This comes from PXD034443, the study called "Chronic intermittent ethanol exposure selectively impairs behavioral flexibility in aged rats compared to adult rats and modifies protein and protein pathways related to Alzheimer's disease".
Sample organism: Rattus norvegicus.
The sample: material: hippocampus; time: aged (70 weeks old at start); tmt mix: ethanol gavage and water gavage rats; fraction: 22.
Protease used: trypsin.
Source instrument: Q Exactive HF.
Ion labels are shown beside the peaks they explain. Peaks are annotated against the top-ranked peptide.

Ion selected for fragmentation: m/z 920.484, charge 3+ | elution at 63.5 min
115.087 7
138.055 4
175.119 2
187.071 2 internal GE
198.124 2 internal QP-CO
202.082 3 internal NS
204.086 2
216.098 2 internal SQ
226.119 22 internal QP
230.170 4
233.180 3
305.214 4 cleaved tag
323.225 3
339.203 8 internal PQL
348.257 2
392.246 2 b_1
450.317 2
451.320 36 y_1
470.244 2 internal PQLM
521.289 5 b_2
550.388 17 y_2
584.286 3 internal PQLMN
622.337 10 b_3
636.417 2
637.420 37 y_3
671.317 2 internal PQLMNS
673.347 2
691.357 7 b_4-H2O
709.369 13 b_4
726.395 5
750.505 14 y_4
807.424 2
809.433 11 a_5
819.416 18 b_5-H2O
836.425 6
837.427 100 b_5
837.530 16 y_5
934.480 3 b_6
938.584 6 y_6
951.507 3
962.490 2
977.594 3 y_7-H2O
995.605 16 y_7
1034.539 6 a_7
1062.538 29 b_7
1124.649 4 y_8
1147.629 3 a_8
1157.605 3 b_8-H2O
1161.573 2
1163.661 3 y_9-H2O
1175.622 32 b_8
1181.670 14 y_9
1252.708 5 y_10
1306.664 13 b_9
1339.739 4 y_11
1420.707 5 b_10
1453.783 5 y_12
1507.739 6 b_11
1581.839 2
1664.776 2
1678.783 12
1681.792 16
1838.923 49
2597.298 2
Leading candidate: (tmtpro)-SETSQPQLMNSAGEGTSLSVK(tmtpro), 0.99
Modified residues: a TMTpro tag on the N-terminus and a TMTpro tag on K21
Calculated mass: 2758.4304 Da
Cleavages seen: 20 of 20
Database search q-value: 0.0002
Protein: NAC alpha domain containing (Nacad, A0ABK0L8A8)
Location: 1228-1248
Taxon: Rattus norvegicus
Precursor neutral mass: 2758.430 Da
Order not fixed by the main ion series: none